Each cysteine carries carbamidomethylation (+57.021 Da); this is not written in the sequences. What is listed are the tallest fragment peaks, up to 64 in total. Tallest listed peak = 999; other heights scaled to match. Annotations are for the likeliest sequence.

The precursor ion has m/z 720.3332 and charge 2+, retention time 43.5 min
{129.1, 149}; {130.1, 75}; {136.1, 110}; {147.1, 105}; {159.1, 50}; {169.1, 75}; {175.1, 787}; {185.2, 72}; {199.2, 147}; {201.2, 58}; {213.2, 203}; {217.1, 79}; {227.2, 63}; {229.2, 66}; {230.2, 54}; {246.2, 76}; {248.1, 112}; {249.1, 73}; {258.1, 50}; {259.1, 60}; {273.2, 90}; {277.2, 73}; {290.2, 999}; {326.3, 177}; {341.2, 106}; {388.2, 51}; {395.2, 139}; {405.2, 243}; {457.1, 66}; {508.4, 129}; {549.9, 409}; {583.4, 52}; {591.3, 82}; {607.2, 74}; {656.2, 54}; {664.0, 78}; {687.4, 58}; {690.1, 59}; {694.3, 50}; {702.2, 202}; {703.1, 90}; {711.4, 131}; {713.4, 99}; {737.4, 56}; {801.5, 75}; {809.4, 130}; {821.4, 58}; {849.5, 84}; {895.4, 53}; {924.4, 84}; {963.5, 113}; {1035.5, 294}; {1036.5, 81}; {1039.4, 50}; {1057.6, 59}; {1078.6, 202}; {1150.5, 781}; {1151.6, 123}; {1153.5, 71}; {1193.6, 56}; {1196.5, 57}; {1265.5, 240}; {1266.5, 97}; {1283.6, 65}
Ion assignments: y1 +R at 175.1, y2 +D at 290.2, y3 +D at 405.2, y5 +AD at 591.3, y12++ at 664.0, b2 +IL at 227.2, b8 at 849.5, b10 +AD at 1035.5, b11 +D at 1150.5, b12 +D at 1265.5, y2-NH3 at 273.2, y3-NH3 at 388.2, y11-NH3 at 1196.5, a2 at 199.2, a8 at 821.4, p-H2O++ at 711.4, b10 13C at 1036.5, b11 13C at 1151.6, b12 13C at 1266.5
Peptide candidates: {"ILDSVGIEADDDR plus a sodium ion in place of a proton (+21.982 Da), site not determined": "high, 90%"}
Precursor neutral mass: 1438.652 Da

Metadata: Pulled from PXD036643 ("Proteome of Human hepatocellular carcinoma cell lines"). Sample origin: Homo sapiens. Conditions of this sample: run type: fraction series; strain: HCCLM3; material: cultured cells; health: hepatocellular carcinoma; medium: DMEM with 10% fetal bovine serum; extract: whole-cell lysate tryptic peptides, high-pH reversed-phase fractionated; fraction: 1. Proteins were subjected to digestion with trypsin. Instrument: Q Exactive HF; fragmentation: HCD. Low-resolution MS/MS; allow 0.5 m/z on fragment masses.